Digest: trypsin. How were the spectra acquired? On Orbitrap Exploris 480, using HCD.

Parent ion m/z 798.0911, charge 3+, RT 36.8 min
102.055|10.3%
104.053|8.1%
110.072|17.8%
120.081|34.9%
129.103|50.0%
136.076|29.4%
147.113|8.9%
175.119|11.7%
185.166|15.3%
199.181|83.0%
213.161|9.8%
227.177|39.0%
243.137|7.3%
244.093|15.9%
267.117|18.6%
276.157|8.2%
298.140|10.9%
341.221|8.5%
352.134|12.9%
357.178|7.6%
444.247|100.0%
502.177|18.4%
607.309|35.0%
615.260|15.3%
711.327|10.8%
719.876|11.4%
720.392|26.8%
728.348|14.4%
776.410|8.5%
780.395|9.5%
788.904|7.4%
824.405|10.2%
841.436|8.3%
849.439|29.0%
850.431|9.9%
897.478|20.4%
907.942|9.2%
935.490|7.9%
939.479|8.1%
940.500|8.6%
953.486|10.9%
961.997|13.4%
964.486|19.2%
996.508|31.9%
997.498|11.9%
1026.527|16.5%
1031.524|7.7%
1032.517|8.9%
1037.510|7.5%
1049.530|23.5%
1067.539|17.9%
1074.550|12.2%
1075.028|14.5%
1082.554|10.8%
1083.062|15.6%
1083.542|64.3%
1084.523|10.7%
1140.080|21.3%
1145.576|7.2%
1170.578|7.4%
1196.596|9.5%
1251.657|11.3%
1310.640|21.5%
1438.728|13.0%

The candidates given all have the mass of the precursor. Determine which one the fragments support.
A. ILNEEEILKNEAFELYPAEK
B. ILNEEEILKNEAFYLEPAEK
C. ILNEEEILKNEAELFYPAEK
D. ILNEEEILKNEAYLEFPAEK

A, namely ILNEEEILKNEAFELYPAEK. Matched b and y ions stand at 22 for A, 20 for B, 20 for C and 20 for D.

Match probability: 0.90
Interpreted peaks: y1+ = 147.113; y2+ = 276.157; y4+ = 444.247; y5+ = 607.309; y6+ = 720.392; y7+ = 849.439; y8+ = 996.508; y9+ = 1067.539; y10+ = 1196.596; y11+ = 1310.640; y12+ = 1438.728; y12++ = 719.876; y13++ = 776.410; y15++ = 897.478; y16++ = 961.997; y17++ = 1026.527; y18++ = 1083.542; y19++ = 1140.080; b2+ = 227.177; b3+ = 341.221; b6+ = 728.348; b7+ = 841.436; y1-H2O+ = 129.103; y9-H2O+ = 1049.530; y16-NH3++ = 953.486; y18-NH3++ = 1075.028; b6-NH3+ = 711.327; b7-NH3+ = 824.405; a2+ = 199.181; int. EI = 243.137; int. NE = 244.093; int. PAE = 298.140; int. LNE = 357.178; int. NEEE = 502.177; immonium E = 102.055; immonium F = 120.081; immonium Y = 136.076